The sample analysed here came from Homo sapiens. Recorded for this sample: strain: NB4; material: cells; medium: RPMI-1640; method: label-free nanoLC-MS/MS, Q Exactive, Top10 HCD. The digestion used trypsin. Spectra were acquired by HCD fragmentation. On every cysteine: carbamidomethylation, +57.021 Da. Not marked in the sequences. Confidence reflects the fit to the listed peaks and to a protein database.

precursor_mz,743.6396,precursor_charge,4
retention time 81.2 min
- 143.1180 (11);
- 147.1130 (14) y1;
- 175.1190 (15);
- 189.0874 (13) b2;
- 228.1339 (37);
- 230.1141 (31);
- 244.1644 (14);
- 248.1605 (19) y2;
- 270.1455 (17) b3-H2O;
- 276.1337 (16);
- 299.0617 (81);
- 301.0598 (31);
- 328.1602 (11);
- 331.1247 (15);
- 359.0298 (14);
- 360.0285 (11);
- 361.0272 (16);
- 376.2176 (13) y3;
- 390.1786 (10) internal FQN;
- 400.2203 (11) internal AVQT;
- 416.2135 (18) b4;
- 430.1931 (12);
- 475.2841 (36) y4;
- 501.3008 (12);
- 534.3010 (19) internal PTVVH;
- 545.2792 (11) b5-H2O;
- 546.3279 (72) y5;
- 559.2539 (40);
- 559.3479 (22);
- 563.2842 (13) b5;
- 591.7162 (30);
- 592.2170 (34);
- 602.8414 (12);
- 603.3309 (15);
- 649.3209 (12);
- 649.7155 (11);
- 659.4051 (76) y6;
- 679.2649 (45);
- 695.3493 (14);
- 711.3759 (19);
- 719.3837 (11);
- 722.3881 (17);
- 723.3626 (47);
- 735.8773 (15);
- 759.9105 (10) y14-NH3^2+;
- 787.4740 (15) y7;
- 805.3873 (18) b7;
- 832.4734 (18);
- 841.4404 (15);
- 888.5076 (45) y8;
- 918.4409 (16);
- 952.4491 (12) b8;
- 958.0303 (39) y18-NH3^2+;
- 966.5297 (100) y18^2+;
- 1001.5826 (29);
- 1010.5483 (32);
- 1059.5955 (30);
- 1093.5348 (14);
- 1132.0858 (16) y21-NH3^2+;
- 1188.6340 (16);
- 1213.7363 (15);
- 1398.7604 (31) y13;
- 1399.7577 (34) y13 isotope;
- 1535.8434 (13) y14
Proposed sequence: TSVQFQNFSPTVVHPGDLQTQLAVQTK picked at isotope +1
Probability correct: 0.90
Modifications: none; Molecular formula: C132H208N36O42; Calculated mass: 2969.5247 Da; Intensity explained: 44%; Bonds covered: 16 of 26; Protein: AP-2 complex subunit alpha-1 (AP2A1, O95782); Location: 784-810; Precursor neutral mass: 2970.529 Da (M+1 peak); Order not fixed by the main ion series: T1-S2, V3-Q4, Q6-N7, P10-V13, P15-Q19